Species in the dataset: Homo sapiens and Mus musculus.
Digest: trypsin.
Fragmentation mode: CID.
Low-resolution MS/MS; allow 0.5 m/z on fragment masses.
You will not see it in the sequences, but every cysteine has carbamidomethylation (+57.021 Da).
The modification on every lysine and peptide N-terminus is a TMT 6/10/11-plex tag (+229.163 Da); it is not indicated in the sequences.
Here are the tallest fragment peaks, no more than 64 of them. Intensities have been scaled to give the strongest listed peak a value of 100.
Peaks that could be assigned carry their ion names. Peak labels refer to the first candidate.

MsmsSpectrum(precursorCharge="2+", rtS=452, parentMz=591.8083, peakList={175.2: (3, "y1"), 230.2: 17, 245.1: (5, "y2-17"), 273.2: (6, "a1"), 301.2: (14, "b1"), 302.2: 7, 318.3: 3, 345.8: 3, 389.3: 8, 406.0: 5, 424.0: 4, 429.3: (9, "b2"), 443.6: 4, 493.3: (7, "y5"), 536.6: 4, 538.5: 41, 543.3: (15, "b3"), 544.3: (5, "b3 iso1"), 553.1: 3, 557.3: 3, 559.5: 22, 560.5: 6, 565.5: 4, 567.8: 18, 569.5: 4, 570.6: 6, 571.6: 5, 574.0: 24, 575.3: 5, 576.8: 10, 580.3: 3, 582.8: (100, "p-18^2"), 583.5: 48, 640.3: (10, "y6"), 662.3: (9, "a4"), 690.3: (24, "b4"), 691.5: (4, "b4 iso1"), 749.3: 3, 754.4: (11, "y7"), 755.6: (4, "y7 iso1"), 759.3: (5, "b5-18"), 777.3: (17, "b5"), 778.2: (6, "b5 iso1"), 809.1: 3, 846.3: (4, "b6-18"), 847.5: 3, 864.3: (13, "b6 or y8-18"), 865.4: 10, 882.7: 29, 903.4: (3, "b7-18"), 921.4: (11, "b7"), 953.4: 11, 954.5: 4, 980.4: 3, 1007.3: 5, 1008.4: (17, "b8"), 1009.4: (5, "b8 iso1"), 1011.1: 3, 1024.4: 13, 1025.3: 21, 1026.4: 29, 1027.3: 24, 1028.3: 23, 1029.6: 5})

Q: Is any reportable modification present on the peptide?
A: No modifications to list.

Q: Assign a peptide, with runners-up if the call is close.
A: AQNFSSGSR (confident)

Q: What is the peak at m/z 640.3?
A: What appears at m/z 640.3 is y6, namely the last 6 residues (FSSGSR), charge 1+.

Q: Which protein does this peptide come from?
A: Death-inducer obliterator 1 (Dido1, Q8C9B9, Mus musculus), residues 1684 to 1692.